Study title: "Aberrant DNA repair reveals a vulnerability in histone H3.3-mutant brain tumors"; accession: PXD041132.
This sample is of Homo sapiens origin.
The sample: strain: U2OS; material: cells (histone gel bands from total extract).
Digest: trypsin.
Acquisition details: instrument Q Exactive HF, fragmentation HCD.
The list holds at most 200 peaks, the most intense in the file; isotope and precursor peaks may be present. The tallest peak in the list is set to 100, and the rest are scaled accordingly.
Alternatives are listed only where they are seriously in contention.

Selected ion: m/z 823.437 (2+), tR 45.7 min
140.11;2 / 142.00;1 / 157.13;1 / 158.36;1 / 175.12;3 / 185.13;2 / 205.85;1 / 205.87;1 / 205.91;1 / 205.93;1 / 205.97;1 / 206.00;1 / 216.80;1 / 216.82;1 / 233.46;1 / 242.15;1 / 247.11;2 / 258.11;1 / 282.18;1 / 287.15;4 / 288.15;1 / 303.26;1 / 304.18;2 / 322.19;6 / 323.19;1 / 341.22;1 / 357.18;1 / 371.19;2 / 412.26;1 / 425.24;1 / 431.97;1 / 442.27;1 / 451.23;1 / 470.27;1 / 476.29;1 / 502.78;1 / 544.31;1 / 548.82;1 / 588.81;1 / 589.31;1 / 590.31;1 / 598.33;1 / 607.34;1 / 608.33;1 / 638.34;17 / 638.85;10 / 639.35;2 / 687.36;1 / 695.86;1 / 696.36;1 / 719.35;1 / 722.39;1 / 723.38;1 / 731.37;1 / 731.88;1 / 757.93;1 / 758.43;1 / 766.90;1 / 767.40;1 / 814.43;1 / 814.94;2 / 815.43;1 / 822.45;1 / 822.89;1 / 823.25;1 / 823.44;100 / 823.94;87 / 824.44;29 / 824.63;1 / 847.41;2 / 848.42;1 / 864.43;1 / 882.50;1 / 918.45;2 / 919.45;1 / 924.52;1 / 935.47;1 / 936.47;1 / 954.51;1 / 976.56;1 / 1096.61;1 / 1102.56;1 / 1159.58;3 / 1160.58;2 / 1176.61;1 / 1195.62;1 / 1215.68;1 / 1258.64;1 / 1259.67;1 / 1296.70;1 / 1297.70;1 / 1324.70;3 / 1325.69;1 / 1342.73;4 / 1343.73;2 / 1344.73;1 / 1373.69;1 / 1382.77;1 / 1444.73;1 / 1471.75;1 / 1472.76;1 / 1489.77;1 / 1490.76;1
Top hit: LAADVGK(+56.03)AGAEREFR
Certainty: very likely, 90%
Elemental formula: C71H116N22O23; Theoretical neutral mass: 1644.8584 Da; Explained intensity: 88%; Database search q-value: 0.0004; Measured neutral mass: 1644.859 Da
Peak assignments:
157.13: a2
175.12: y1
185.13: b2
242.15: internal-GK(+56.03)
258.11: internal-AAD
304.18: y2-18
322.19: y2
323.19: y2 M+1
341.22: internal-VGK(+56.03)
357.18: internal-AADV
371.19: b4
412.26: internal-VGK(+56.03)A
442.27: a5
451.23: y3
470.27: b5
588.81: y10(2+)
589.31: y4-18
590.31: y4-17
598.33: b12(2+)
607.34: y4
638.34: y11(2+)
638.85: y11(2+) M+1
639.35: y11(2+) M+2
687.36: y12-17(2+)
695.86: y12(2+)
696.36: y12(2+) M+1
719.35: y5-17
731.37: y13(2+)
731.88: y13(2+) M+1
766.90: y14(2+)
767.40: y14(2+) M+1
814.43: p-18(2+)
814.94: p-17(2+)
815.43: p-17(2+) M+1
823.44: p(2+)
823.94: p(2+) M+1
824.44: p(2+) M+2
847.41: y7-17
864.43: y7
918.45: y8-17
919.45: y8-17 M+1
935.47: y8
936.47: y8 M+1
1102.56: y9-17
1159.58: y10-17
1160.58: y10-17 M+1
1176.61: y10
1195.62: b12
1258.64: y11-17
1296.70: a13
1297.70: a13 M+1
1324.70: b13
1373.69: y12-17
1444.73: y13-17
1471.75: b14
1472.76: b14 M+1